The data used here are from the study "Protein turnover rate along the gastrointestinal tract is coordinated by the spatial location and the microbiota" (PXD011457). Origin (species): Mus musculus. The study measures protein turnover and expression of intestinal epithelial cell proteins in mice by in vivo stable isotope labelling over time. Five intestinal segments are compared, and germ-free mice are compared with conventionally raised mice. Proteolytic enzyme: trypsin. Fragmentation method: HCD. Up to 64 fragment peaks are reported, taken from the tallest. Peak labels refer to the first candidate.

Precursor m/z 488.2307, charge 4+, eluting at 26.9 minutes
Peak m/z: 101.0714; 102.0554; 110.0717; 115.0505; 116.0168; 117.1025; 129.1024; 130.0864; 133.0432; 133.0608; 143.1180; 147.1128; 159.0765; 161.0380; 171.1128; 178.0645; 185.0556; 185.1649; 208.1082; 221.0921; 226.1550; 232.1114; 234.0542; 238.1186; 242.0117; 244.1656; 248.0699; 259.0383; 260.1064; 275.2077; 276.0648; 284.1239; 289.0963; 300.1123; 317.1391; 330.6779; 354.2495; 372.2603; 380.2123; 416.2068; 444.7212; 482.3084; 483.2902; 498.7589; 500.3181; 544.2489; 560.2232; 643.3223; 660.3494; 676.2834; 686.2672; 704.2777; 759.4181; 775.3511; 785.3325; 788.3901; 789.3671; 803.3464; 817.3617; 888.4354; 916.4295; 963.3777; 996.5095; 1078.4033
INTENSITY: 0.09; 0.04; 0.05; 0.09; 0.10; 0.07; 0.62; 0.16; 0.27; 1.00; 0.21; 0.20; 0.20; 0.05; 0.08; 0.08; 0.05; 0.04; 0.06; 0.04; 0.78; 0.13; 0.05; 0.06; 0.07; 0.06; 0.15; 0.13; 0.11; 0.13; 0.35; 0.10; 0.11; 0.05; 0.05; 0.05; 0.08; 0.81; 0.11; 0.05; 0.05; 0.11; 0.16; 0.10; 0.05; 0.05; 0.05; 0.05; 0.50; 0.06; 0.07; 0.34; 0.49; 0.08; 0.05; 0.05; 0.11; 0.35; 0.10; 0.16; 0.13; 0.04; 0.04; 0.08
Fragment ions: 147.11 y_1 +K, 275.21 y_2 +K, 372.26 y_3 +P, 500.32 y_4 +Q, 660.35 y_5 +C(cam), 330.68 y_5(2+), 759.42 y_6 +V, 380.21 y_6(2+), 788.39 y_14(2+), 276.06 b_2 +DC(cam), 1078.40 b_10, 129.10 y_1-H2O, 130.09 y_1-NH3, 354.25 y_3-H2O, 482.31 y_4-H2O, 483.29 y_4-NH3, 643.32 y_5-NH3, 248.07 a_2, 416.21 int VC(cam)R, 101.07 imm(Q), 102.06 imm(E), 133.04 imm(C(cam))
Shortlist:
- DC(cam)VC(cam)REGGSGIVC(cam)QPKK: secure, 99%
Modifications: carbamidomethylation on C2, carbamidomethylation on C4 and carbamidomethylation on C13
Chemical formula: C77H132N26O27S3
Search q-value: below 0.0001
Neutral mass: 1948.894 Da